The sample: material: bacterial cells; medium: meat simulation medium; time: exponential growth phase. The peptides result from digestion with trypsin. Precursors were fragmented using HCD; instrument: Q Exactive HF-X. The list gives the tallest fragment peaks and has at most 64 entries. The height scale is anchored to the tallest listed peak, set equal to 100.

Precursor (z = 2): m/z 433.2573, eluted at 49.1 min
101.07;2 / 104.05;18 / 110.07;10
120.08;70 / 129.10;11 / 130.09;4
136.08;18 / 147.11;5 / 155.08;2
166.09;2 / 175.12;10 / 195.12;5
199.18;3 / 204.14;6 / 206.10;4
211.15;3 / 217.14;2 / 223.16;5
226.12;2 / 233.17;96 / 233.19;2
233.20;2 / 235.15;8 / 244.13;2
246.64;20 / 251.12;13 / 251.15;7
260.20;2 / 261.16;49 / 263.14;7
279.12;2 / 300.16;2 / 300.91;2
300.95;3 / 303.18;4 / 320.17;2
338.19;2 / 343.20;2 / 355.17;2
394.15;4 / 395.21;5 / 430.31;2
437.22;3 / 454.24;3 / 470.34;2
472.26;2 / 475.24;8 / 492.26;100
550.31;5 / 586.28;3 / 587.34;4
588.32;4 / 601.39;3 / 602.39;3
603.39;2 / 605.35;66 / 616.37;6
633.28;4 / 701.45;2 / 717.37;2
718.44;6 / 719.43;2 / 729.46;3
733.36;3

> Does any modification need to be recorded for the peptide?
None.

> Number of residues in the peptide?
7 residues.

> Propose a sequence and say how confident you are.
FILPGYR, 0.99

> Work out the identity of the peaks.
  120.08 Imm-F
  136.08 Imm-Y
  155.08 int PG
  175.12 y1
  211.15 int LP
  233.17 a2
  246.64 y4++
  261.16 b2
  303.18 y5++
  338.19 y2
  395.21 y3
  475.24 y4-NH3
  492.26 y4
  588.32 y5-NH3
  605.35 y5
  718.44 y6